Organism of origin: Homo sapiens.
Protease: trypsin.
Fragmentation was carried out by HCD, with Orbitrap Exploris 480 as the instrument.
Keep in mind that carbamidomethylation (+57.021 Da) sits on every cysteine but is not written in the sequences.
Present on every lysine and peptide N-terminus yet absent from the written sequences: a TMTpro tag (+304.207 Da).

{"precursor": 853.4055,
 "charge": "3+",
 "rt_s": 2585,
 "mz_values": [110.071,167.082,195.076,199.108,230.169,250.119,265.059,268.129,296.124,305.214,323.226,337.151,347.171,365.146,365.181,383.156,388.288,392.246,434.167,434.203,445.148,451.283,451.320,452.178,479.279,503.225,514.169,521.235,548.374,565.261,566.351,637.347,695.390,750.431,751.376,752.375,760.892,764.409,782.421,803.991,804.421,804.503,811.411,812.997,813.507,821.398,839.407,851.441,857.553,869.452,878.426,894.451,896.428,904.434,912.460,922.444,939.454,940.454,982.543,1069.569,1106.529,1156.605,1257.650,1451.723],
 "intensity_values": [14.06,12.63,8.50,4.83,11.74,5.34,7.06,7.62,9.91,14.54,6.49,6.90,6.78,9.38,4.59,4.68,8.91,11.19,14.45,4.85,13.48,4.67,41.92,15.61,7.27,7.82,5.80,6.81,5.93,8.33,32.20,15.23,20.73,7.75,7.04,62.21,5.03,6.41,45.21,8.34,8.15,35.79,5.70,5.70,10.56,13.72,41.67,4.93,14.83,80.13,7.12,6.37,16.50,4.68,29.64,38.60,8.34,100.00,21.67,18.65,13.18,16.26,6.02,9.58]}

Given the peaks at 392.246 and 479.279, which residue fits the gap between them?
Between the peaks lies a gap of 87.033, matching serine (S), for which the residue mass is 87.032.

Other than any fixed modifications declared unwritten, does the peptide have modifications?
Yes, report phosphorylation on S9.

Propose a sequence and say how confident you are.
SSSADSTPS[Phospho]PTSSLSSEDK
Estimated probability: 0.98
Could also be: none found

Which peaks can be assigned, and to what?
451.320: y1
566.351: y2
695.390: y3
782.421: y4
869.452: y5
982.543: y6
1069.569: y7
1156.605: y8
1257.650: y9
392.246: b1
479.279: b2
637.347: b4
752.375: b5
839.407: b6
940.454: b7
764.409: y4-H2O
851.441: y5-H2O
760.892: y12-H3PO4++
811.411: y13-H3PO4++
821.398: b6-H2O
922.444: b7-H2O
1106.529: b9-H3PO4
451.283: a2
912.460: a7
199.108: int TP
265.059: int PS[Phospho]
305.214: intact tag